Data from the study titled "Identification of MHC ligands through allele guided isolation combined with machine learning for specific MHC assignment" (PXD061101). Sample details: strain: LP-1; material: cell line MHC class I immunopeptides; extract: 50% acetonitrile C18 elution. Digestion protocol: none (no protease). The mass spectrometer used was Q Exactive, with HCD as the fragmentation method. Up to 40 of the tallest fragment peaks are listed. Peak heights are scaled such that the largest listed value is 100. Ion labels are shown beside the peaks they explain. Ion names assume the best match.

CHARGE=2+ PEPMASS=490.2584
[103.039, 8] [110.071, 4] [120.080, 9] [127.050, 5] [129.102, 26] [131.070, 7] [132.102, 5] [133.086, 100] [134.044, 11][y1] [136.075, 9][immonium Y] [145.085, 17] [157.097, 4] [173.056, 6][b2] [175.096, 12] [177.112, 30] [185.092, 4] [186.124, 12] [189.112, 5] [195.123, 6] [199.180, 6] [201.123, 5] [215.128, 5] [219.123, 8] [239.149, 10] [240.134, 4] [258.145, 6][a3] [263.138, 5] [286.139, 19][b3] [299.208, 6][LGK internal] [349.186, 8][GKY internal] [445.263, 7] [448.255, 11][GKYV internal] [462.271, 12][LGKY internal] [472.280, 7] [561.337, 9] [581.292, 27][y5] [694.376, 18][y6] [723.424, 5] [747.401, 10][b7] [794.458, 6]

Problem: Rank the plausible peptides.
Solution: GDILGKYVD - 0.99

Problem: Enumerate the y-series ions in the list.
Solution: y1, y5 and y6.

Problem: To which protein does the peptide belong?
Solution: 10 kDa heat shock protein, mitochondrial (HSPE1, P61604), residues 94 to 102.